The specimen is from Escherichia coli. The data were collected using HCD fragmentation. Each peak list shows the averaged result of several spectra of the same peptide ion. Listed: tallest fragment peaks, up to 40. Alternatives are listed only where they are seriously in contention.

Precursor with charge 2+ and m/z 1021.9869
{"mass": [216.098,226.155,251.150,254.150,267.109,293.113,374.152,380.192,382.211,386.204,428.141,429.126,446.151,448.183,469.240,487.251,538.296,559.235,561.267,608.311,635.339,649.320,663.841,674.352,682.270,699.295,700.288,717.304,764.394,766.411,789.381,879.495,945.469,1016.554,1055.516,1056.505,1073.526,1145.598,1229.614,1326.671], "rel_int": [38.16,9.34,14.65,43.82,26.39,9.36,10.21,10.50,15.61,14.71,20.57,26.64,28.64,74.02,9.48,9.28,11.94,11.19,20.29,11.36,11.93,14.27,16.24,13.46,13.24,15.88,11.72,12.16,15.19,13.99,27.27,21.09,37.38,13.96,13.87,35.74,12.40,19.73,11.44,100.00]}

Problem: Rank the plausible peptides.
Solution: ASINTDDPGVQGVDIIHEY
Est. probability: 99%

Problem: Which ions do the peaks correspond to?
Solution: 216.098 is NT internal, 251.150 is IH internal, 254.150 is b3-H2O, 267.109 is HE internal, 293.113 is y2-H2O, 380.192 is IHE internal, 382.211 is PGVQ internal, 386.204 is b4, 446.151 is NTDD internal, 448.183 is y3, 469.240 is b5-H2O, 487.251 is b5, 538.296 is PGVQGV internal, 561.267 is y4, 663.841 is y12^2+, 674.352 is y5, 699.295 is b7-H2O, 700.288 is b7-H2O M+1, 717.304 is b7, 789.381 is y6, 945.469 is y8, 1055.516 is y9-H2O, 1056.505 is y9-NH3, 1073.526 is y9, 1229.614 is y11, 1326.671 is y12